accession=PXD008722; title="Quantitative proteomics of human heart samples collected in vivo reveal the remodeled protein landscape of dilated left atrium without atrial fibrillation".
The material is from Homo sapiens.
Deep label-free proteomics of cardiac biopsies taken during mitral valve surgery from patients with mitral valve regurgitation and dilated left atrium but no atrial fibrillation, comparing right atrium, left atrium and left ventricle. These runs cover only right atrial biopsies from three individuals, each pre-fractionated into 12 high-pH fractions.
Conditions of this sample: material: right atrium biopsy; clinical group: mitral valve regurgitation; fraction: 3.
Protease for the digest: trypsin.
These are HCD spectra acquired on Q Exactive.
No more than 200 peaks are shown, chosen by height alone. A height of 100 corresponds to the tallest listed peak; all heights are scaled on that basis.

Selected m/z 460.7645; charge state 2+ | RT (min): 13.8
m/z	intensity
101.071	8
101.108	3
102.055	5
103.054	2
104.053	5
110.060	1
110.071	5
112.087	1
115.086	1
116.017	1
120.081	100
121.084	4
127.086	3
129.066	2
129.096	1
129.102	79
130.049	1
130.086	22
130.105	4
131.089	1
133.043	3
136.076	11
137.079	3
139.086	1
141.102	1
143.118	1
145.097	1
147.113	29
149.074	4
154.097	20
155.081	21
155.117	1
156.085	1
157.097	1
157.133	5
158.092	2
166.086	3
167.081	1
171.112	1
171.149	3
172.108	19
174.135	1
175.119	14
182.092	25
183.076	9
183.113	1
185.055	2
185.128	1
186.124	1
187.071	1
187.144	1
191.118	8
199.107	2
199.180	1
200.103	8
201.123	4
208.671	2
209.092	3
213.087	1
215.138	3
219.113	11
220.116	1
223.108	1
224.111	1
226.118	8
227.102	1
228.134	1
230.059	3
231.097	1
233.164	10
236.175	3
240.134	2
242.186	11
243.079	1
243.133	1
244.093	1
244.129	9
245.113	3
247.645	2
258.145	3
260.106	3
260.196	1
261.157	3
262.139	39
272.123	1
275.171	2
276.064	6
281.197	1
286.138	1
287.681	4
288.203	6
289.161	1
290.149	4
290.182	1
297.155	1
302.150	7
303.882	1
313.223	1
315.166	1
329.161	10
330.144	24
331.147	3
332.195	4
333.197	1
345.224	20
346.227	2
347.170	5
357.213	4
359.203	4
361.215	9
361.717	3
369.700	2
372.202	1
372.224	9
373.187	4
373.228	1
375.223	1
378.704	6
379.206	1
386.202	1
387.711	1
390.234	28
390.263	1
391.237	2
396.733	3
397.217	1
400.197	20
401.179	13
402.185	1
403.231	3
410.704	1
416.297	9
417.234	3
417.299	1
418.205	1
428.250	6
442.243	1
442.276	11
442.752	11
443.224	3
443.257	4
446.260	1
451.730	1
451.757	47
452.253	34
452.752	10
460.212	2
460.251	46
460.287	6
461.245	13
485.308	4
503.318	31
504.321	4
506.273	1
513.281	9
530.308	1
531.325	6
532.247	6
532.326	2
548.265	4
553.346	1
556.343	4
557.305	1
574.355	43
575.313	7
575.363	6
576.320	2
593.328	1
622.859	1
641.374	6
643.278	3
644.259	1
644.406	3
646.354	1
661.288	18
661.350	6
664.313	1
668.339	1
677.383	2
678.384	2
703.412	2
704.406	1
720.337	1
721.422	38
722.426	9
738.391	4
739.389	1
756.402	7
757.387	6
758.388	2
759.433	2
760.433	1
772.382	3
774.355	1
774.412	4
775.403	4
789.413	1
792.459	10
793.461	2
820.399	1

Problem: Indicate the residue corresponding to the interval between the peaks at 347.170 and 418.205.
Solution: Between the peaks lies a gap of 71.035, matching alanine (A), for which the residue mass is 71.037.

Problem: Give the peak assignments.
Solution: 101.071 -> a1, 101.108 -> imm. K, 120.081 -> imm. F, 121.084 -> imm. F+i, 129.102 -> y1-H2O, 130.086 -> y1-NH3, 130.105 -> y1-H2O+i, 131.089 -> y1-NH3+i, 147.113 -> y1, 157.133 -> int. AL-CO, 172.108 -> a2, 182.092 -> b2-H2O, 183.076 -> b2-NH3, 185.128 -> int. AL, 191.118 -> int. AF-CO, 200.103 -> b2, 219.113 -> int. AF, 220.116 -> int. AF+i, 242.186 -> int. LK, 244.129 -> y2-H2O, 245.113 -> y2-NH3, 262.139 -> y2, 287.681 -> y5²⁺, 290.149 -> int. AFA, 313.223 -> int. ALK, 329.161 -> b3-H2O, 330.144 -> b3-NH3, 331.147 -> b3-NH3+i, 332.195 -> int. FAL, 333.197 -> int. FAL+i, 347.170 -> b3, 357.213 -> int. LKD, 361.215 -> y6²⁺, 361.717 -> y6²⁺+i, 372.224 -> y3-H2O, 373.228 -> y3-H2O+i, 378.704 -> b7-H2O²⁺, 379.206 -> b7-H2O²⁺+i, 387.711 -> b7²⁺, 390.234 -> y3, 391.237 -> y3+i, 396.733 -> y7²⁺, 400.197 -> b4-H2O, 401.179 -> b4-NH3, 402.185 -> b4-NH3+i, 403.231 -> int. AFAL, 418.205 -> b4, 428.250 -> int. ALKD, 451.757 -> parent-H2O²⁺, 452.253 -> parent-NH3²⁺, 452.752 -> parent-NH3²⁺+i, 460.287 -> int. FALK, 485.308 -> y4-H2O, 503.318 -> y4, 504.321 -> y4+i, 513.281 -> b5-H2O, 556.343 -> y5-H2O, 574.355 -> y5, 575.363 -> y5+i, 641.374 -> b6-H2O, 703.412 -> y6-H2O, 721.422 -> y6, 722.426 -> y6+i, 756.402 -> b7-H2O, 757.387 -> b7-NH3, 758.388 -> b7-NH3+i, 774.412 -> b7, 792.459 -> y7, 793.461 -> y7+i

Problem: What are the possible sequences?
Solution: QAFALKDK - 99%

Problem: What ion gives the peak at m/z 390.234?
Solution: That's y3 at m/z 390.234, in other words the last 3 residues (KDK), charge 1+.

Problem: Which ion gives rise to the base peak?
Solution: m/z 120.081 is labelled imm. F, which refers to the immonium ion of phenylalanine.